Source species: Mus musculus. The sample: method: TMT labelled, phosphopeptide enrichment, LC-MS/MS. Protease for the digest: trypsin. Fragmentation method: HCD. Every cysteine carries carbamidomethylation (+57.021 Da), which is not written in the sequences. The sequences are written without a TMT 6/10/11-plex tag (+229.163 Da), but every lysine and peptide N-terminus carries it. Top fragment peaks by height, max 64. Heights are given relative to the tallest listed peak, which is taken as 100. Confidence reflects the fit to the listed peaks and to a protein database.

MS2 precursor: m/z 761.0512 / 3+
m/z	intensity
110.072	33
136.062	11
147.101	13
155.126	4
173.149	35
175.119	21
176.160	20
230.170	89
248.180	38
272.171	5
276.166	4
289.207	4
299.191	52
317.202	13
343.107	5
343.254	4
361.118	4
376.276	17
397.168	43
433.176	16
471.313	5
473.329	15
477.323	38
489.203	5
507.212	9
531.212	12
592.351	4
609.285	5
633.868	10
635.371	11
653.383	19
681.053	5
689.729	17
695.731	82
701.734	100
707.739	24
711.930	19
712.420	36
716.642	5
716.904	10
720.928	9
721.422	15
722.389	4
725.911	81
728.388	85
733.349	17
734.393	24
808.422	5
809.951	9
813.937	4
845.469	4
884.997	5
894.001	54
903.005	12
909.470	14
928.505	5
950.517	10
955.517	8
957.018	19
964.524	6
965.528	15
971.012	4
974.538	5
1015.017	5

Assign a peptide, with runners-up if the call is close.
S[Phospho]PAVS[Phospho]PSKTSEDTK
Reliability: 90%
Also possible: S[Phospho]PAVSPS[Phospho]KTSEDTK [5%]
Positional isomers that this scan does not fully resolve.

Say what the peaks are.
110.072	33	?
136.062	11	?
147.101	13	?
155.126	4	?
173.149	35	?
175.119	21	?
176.160	20	?
230.170	89	intact tag
248.180	38	?
272.171	5	?
276.166	4	?
289.207	4	?
299.191	52	?
317.202	13	?
343.107	5	?
343.254	4	?
361.118	4	?
376.276	17	y1
397.168	43	b1
433.176	16	?
471.313	5	?
473.329	15	?
477.323	38	y2
489.203	5	?
507.212	9	?
531.212	12	?
592.351	4	y3
609.285	5	?
633.868	10	y7^2
635.371	11	?
653.383	19	?
681.053	5	?
689.729	17	?
695.731	82	?
701.734	100	?
707.739	24	?
711.930	19	?
712.420	36	?
716.642	5	?
716.904	10	y9-18^2
720.928	9	?
721.422	15	?
722.389	4	?
725.911	81	y9^2
728.388	85	precursor-98^3
733.349	17	b5-98
734.393	24	?
808.422	5	y5
809.951	9	y11-98^2
813.937	4	?
845.469	4	y12-98^2
884.997	5	?
894.001	54	y13-98^2
903.005	12	?
909.470	14	y6
928.505	5	?
950.517	10	?
955.517	8	?
957.018	19	?
964.524	6	?
965.528	15	?
971.012	4	?
974.538	5	?
1015.017	5	?

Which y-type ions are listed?
y1, y2, y3, y5, y6, y7 and y9.

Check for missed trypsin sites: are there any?
1, C-terminal to K8.